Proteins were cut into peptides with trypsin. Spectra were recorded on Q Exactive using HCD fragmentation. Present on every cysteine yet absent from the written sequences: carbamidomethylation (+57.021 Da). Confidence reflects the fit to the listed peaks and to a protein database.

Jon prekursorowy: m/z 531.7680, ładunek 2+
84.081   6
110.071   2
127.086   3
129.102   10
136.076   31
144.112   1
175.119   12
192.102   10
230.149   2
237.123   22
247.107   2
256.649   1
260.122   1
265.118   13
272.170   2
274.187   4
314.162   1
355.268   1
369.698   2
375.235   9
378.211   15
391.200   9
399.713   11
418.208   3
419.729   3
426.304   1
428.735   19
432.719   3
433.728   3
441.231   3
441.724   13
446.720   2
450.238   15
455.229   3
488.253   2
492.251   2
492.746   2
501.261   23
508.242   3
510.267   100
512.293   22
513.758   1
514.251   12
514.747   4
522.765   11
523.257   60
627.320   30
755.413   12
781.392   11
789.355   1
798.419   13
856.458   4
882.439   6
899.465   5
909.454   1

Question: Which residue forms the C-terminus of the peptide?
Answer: Arginine (R)

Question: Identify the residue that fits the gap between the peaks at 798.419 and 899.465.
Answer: The spacing of 101.046 matches threonine (T), whose residue mass is 101.048.

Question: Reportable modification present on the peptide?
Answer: Yes, namely carbamylation on K3.

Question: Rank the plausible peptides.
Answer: YTK[Carbamyl]DHTVR - probable

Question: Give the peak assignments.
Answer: imm(H) = 110.071, imm(Y) = 136.076, y1 = 175.119, a2 = 237.123, b2-H2O = 247.107, y4^2 = 256.649, b2 = 265.118, y2 = 274.187, y5^2 = 314.162, y3 = 375.235, y6-NH3^2 = 391.200, y6^2 = 399.713, b3-H2O = 418.208, y7-H2O^2 = 441.231, y7-NH3^2 = 441.724, y7^2 = 450.238, y4 = 512.293, prec-H2O^2 = 522.765, prec-NH3^2 = 523.257, y5 = 627.320, y6-NH3 = 781.392, b6 = 789.355, y6 = 798.419, y7-NH3 = 882.439, y7 = 899.465

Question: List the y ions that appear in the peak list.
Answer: y1, y2, y3, y4, y5, y6 and y7.

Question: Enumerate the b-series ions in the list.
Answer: b2 and b6.

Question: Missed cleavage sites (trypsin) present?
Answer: No missed sites.

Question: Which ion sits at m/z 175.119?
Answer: m/z 175.119 is labelled y1, which refers to the last residue (R), charge 1+.